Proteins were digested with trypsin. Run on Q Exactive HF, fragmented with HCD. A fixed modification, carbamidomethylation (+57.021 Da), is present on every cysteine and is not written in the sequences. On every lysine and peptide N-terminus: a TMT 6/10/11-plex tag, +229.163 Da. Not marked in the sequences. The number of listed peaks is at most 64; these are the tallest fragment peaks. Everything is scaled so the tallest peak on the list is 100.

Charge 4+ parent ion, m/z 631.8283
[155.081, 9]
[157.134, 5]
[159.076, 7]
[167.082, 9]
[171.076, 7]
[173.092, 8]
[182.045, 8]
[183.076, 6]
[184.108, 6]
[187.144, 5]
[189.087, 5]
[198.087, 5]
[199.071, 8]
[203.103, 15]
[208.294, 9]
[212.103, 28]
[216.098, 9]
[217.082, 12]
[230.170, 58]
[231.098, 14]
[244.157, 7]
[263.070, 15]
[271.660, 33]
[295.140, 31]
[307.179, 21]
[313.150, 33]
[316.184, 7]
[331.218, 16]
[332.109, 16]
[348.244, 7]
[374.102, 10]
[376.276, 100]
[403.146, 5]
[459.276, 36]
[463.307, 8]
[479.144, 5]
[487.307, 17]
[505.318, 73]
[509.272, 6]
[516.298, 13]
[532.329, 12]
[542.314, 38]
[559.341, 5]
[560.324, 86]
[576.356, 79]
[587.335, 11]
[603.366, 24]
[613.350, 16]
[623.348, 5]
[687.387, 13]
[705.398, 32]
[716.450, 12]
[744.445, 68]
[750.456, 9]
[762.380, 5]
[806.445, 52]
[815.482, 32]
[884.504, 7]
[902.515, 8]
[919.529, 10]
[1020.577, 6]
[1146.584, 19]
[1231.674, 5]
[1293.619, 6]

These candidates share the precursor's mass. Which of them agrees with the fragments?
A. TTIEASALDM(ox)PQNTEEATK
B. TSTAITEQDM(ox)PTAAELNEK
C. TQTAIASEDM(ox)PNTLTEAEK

Best fit: C
b and y ions matched: 3 for A, 3 for B and 16 for C.

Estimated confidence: 99%
Fragment matches: {"155.081": "internal TA-H2O", "159.076": "internal AS", "173.092": "internal TA", "184.108": "internal PN-CO", "189.087": "internal SE-CO", "198.087": "internal NT-H2O", "199.071": "internal SE-H2O", "203.103": "internal TE-CO", "212.103": "internal PN", "216.098": "internal NT", "217.082": "internal SE", "230.170": "whole tag", "231.098": "internal TE", "244.157": "y2-H2O++", "263.070": "internal DM(ox)", "295.140": "internal PNT-H2O", "313.150": "internal PNT", "316.184": "internal TLT", "331.218": "b1", "332.109": "internal SED", "376.276": "y1", "403.146": "internal ASED", "459.276": "b2", "479.144": "internal SEDM(ox)", "487.307": "y2-H2O", "505.318": "y2", "532.329": "a3", "542.314": "b3-H2O", "560.324": "b3", "576.356": "y3", "613.350": "b4-H2O", "687.387": "y4-H2O", "705.398": "y4", "716.450": "a5", "744.445": "b5", "806.445": "y5", "815.482": "b6", "884.504": "b7-H2O", "902.515": "b7", "919.529": "y6", "1020.577": "y7", "1146.584": "b9", "1231.674": "y9", "1293.619": "b10"}